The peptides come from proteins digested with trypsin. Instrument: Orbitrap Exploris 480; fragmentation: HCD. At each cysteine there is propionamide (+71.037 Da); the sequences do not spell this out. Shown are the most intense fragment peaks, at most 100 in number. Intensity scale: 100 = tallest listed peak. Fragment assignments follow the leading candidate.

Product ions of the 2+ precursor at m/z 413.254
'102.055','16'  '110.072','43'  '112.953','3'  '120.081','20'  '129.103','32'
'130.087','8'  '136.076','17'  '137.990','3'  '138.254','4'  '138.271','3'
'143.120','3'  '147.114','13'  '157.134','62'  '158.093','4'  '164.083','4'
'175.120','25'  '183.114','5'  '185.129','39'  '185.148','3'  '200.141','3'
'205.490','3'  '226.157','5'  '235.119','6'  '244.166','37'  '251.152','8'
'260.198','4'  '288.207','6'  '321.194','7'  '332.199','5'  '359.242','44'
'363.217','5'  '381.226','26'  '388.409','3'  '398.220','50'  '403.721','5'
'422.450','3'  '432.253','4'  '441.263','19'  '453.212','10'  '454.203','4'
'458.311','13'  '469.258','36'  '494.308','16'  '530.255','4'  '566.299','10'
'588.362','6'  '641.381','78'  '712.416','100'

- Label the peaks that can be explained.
    147.11 y1+ +K
  244.17 y2+ +P
  381.23 y3+ +H
  494.31 y4+ +L
  641.38 y5+ +F
  321.19 y5++
  712.42 y6+ +A
  185.13 b2+ +IA
  332.20 b3+ +F
  129.10 y1-H2O+
  130.09 y1-NH3+
  226.16 y2-H2O+
  363.22 y3-H2O+
  157.13 a2+
  235.12 int(HP)
  251.15 int(LH)
  398.22 int(FLH)
  469.26 int(AFLH)
  110.07 immonium H
  120.08 immonium F

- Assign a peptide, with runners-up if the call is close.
  IAFLHPK
ID confidence: high